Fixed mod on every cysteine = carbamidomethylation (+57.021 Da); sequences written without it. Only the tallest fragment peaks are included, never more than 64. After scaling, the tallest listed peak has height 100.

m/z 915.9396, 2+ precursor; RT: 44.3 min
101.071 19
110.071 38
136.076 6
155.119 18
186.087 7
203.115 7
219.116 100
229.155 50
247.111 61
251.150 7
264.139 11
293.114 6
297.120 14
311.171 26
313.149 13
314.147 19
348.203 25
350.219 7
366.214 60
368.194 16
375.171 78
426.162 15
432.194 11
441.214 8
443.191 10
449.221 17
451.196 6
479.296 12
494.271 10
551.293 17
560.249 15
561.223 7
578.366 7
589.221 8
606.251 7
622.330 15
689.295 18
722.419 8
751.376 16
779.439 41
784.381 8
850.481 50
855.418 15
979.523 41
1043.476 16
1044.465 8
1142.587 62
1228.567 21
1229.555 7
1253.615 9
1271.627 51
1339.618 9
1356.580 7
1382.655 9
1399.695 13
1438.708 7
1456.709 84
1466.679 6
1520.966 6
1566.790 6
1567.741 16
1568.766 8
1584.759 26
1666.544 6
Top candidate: M(ox)VQGQEYEAGGSVIHPL
Confidence: confident
Modified residues: oxidation on M1; Theoretical neutral mass: 1829.8618 Da; Precursor mass error: +1.6 ppm; Protein match: Prenylcysteine oxidase 1 (PCYOX1, Q9UHG3); Organism: Homo sapiens; Order taken from the database: M1-V2, G11-S12, P16-L17
Annotated peaks: y2 (229.155); y3 (366.214); y4 (479.296); y5 (578.366); y7 (722.419); y8 (779.439); y9 (850.481); y10 (979.523); y11 (1142.587); y12 (1271.627); y13 (1399.695); y14 (1456.709); y15 (1584.759); b2 (247.111); b3 (375.171); b4 (432.194); b5 (560.249); b6 (689.295); y3-H2O (348.203); y12-H2O (1253.615); y13-NH3 (1382.655); y14-H2O (1438.708); y15-NH3 (1567.741); y15-NH3 2+ (784.381); b3-CH4SO (311.171); b4-CH4SO (368.194); a2 (219.116); internal-QG (186.087); internal-IH (251.150); internal-EY (293.114); internal-QGQ (314.147); internal-VIH (350.219); internal-QGQE (443.191); Imm-Q (101.071); Imm-H (110.071); Imm-Y (136.076)

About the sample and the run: The sample derives from Homo sapiens. Fragmentation = HCD.